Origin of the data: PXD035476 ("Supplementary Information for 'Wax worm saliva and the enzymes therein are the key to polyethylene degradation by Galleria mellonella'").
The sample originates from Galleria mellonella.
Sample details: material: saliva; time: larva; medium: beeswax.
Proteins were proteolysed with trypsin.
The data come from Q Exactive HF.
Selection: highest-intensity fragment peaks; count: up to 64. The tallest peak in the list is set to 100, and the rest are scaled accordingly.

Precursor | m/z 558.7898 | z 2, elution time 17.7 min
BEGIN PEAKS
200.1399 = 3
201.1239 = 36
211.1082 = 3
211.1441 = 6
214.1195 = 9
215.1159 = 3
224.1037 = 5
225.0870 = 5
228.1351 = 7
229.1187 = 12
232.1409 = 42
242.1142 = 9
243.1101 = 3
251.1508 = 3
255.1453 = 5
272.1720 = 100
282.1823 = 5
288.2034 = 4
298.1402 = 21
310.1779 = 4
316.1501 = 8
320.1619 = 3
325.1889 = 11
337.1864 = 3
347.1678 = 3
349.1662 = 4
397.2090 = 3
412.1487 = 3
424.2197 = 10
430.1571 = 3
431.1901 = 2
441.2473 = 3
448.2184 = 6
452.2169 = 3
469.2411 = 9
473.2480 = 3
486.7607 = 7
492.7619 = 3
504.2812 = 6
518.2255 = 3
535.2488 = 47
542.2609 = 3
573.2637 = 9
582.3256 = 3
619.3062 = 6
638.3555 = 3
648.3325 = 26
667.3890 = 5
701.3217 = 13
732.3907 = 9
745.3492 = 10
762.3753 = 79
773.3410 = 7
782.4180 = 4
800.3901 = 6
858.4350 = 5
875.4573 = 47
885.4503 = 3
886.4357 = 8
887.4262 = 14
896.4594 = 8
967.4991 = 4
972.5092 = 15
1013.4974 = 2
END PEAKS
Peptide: (cam)-SPINISTDGR
Certainty: 0.80
Other candidates: none of these (0.20)
Observed mass: 1115.565 Da
Marked peaks: 232.1409: y2, 347.1678: y3, 448.2184: y4, 535.2488: y5, 648.3325: y6, 762.3753: y7, 875.4573: y8, 972.5092: y9, 486.7607: y9^2, 242.1142: b2, 469.2411: b4, 582.3256: b5, 215.1159: y2-NH3, 431.1901: y4-NH3, 518.2255: y5-NH3, 745.3492: y7-NH3, 858.4350: y8-NH3, 224.1037: b2-H2O, 337.1864: b3-H2O, 452.2169: b4-NH3, 214.1195: a2, 441.2473: a4, 200.1399: internal-IN-CO, 201.1239: internal-IS, 211.1441: internal-PI, 228.1351: internal-IN, 325.1889: internal-PIN